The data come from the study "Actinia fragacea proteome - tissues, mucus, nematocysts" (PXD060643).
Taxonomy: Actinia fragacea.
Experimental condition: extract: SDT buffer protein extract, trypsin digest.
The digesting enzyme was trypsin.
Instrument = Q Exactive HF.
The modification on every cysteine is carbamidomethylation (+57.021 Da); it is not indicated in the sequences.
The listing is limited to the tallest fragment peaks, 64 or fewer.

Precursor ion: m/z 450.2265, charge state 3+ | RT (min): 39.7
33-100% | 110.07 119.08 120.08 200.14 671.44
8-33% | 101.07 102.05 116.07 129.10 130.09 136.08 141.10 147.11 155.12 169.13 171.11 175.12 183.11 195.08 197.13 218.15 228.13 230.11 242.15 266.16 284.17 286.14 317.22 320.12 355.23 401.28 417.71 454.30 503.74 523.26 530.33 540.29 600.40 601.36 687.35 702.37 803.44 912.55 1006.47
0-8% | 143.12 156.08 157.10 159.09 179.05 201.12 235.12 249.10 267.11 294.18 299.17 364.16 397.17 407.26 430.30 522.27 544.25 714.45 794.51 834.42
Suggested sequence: TQLGDFFQQHK, probability 0.99
Modified residues: none; Formula: C61H89N17O18; Calculated monoisotopic mass: 1347.6571 Da; Error: +0.4 ppm; Protein: Serrate RNA effector molecule homolog isoform X1 (LOC116292141, A0A6P8HFQ9); Measured neutral mass: 1347.658 Da; Order taken from the database: T1-Q2, G4-D5
Annotated peaks: 147.11 y1 | 284.17 y2 | 540.29 y4 | 687.35 y5 | 834.42 y6 | 417.71 y6(2+) | 1006.47 y8 | 503.74 y8(2+) | 230.11 b2 | 129.10 y1-H2O | 130.09 y1-NH3 | 266.16 y2-H2O | 522.27 y4-H2O | 523.26 y4-NH3 | 286.14 internal LGD | 299.17 internal QLG | 320.12 internal GDF | 101.07 Imm-Q | 110.07 Imm-H | 120.08 Imm-F
Likely interfering peptide: APEHPTIAEILR (3+), giving 175.12 y1 | 401.28 y3 | 530.33 y4 | 601.36 y5 | 714.45 y6 | 912.55 y8